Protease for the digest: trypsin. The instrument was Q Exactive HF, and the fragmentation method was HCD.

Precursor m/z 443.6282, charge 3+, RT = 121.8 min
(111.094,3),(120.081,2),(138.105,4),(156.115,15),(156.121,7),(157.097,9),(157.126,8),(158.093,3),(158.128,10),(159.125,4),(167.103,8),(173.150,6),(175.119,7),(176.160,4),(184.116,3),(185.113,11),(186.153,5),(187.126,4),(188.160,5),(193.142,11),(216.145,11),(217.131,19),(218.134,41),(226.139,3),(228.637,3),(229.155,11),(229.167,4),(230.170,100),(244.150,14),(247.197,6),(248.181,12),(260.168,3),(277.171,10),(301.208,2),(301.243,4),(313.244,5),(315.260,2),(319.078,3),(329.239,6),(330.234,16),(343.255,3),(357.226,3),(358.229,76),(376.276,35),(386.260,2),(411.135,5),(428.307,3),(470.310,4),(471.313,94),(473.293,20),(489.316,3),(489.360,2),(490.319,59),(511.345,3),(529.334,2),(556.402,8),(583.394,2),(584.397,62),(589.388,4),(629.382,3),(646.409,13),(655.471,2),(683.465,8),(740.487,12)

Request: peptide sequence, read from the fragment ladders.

At charge 3+, a precursor m/z of 443.6282 gives a neutral mass of 1327.863 Da.

We read the y series from the C-terminus, starting from water plus a proton (19.018):
y1 376.276: +357.258 = K(+229.16)
y2 490.319: +114.043 = N
y3 589.388: +99.069 = V
y4 646.409: +57.021 = G
Going from the last y ion to the whole peptide (MH+): 682.46 = a stretch that the mass alone does not identify

b ladder, starting at 1.007 for a proton, read from the N-terminus:
b1 358.229: +357.222 = Q with the terminal +229.16
b2 471.313: +113.084 = L/I
b3 584.397: +113.084 = L/I
b4 683.465: +99.068 = V
b5 740.487: +57.022 = G
Delta mass, final b ion to full peptide (MH+ minus water): 570.37 = a stretch that the mass alone does not identify

The peptide assignment is [+229.1629]-QLLVGVNK[+229.1629], for which the calculated mass is 1327.859 Da. Note that the steps do not separate L from I.

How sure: 99%
Explained peaks:
376.276 → y_1 +K[+229.1629]
490.319 → y_2 +N
589.388 → y_3 +V
646.409 → y_4 +G
358.229 → b_1 +[+229.1629]-Q
471.313 → b_2 +L
584.397 → b_3 +L
683.465 → b_4 +V
740.487 → b_5 +G
473.293 → y_2-17
629.382 → y_4-17
330.234 → a_1
556.402 → a_3
655.471 → a_4
157.097 → int. VG
230.170 → cleaved tag